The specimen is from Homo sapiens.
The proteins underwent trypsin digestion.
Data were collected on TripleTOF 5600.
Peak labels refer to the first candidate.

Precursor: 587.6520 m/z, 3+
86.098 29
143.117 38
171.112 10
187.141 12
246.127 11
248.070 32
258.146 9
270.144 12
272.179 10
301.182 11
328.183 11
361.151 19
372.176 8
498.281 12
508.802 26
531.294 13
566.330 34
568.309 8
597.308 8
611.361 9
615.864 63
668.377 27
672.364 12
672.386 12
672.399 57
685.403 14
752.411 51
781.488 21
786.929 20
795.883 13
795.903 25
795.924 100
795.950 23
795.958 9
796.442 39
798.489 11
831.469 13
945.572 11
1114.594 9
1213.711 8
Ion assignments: 86.098 [Imm-L/I]; 143.117 [a2]; 171.112 [b2]; 248.070 [int(SC[Carbamidomethyl])]; 258.146 [b3]; 328.183 [int(LVD)]; 361.151 [int(ISC[Carbamidomethyl])]; 498.281 [y4-NH3]; 508.802 [y9++]; 611.361 [y5-NH3]; 668.377 [y6-NH3]; 672.399 [y12++]; 685.403 [y6]; 752.411 [y13++]; 786.929 [y14-H2O++]; 795.924 [y14++]; 798.489 [y7]; 945.572 [y8]; 1114.594 [y10-NH3]
Likeliest peptide: GISC[Carbamidomethyl]LVDAFLGISRPR, 90%
Chemical formula: C77H129N23O22S
Monoisotopic mass: 1759.9403 Da
Bond coverage: 7 of 15
From protein: Ral GTPase-activating protein subunit beta (RALGAPB, Q86X10)
Position in protein: 341-356
Organism: Homo sapiens
Measured neutral mass: 1759.934 Da
Order taken from the database: G1-I2, L5-D7, G11-R16